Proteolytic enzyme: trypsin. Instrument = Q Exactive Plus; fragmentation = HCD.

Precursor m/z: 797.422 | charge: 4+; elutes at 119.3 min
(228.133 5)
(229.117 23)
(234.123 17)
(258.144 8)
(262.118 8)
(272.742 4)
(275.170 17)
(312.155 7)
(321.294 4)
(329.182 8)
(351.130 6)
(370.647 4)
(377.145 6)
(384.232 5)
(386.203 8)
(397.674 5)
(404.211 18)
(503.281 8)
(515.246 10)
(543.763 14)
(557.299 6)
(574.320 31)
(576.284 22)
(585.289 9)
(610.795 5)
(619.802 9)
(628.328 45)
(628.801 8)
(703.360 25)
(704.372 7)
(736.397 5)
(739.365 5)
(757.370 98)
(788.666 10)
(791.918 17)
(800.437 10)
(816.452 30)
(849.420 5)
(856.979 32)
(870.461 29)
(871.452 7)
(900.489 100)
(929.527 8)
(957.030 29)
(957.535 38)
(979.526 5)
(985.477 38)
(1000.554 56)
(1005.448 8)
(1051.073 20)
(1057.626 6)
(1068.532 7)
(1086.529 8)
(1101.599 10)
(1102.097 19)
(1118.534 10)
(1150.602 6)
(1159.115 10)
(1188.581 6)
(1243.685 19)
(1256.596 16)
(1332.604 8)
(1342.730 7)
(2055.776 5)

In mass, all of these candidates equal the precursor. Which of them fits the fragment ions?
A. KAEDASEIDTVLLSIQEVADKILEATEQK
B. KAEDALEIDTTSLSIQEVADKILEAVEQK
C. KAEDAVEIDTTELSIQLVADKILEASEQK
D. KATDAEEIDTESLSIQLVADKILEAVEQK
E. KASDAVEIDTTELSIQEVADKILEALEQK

It is B, KAEDALEIDTTSLSIQEVADKILEAVEQK.

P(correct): 99%
Marked peaks: 275.170 is y2, 404.211 is y3, 503.281 is y4, 574.320 is y5, 703.360 is y6, 816.452 is y7, 929.527 is y8, 1057.626 is y9, 1243.685 is y11, 736.397 is y13++, 800.437 is y14++, 856.979 is y15++, 900.489 is y16++, 957.030 is y17++, 1000.554 is y18++, 1051.073 is y19++, 1101.599 is y20++, 1159.115 is y21++, 329.182 is b3, 515.246 is b5, 628.328 is b6, 757.370 is b7, 870.461 is b8, 985.477 is b9, 1086.529 is b10, 543.763 is b10++, 258.144 is y2-NH3, 386.203 is y3-H2O, 557.299 is y5-NH3, 791.918 is y14-NH3++, 1150.602 is y21-NH3++, 312.155 is b3-NH3, 739.365 is b7-H2O, 1068.532 is b10-H2O, 585.289 is b11-H2O++, 1256.596 is b12-H2O, 628.801 is b12-H2O++, 849.420 is b16-H2O++, 229.117 is internal ID, 957.535 is y17++ 13C, 1102.097 is y20++ 13C